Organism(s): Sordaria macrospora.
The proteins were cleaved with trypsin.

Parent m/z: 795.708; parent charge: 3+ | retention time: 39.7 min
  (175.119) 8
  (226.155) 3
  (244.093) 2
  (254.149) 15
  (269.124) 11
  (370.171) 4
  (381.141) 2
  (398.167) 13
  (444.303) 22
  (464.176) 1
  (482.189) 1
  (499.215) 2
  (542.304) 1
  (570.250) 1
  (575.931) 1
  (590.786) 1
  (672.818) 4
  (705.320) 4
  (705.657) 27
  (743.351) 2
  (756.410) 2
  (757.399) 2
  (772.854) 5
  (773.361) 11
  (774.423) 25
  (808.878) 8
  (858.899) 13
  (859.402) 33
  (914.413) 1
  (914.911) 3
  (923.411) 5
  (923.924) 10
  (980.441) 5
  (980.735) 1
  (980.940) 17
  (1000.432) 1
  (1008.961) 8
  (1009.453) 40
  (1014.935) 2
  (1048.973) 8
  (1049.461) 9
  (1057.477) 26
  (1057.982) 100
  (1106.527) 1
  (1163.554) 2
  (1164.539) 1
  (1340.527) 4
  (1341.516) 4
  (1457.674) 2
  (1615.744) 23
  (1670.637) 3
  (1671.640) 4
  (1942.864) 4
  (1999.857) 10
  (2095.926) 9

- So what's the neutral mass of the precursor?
  In daltons, 2384.102, from (m/z − 1.00728) × 3.

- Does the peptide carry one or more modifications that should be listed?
  No.

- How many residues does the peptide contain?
  22 residues in total.

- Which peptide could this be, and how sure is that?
  GTIPGNETASNYGSFDNTDIRR (confidence 99%)

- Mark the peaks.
  175.119 → y1
254.149 → b3-H2O
269.124 → internal-PGN
398.167 → internal-PGNE
444.303 → y3
464.176 → internal-SFDN
499.215 → internal-PGNET
542.304 → y4-NH3
570.250 → internal-PGNETA
590.786 → y10++
705.320 → y19+++
756.410 → y6-H2O
757.399 → y6-NH3
772.854 → y13++
774.423 → y6
858.899 → y15++
914.413 → y16-H2O++
914.911 → y16-NH3++
923.411 → y16++
980.441 → y17++
1000.432 → y18-NH3++
1008.961 → y18++
1048.973 → y19-NH3++
1057.477 → y19++
1106.527 → y9-NH3
1163.554 → y10-NH3
1164.539 → y21++
1457.674 → y12
1615.744 → y14
1942.864 → y17-NH3
1999.857 → y18-NH3
2095.926 → y19-H2O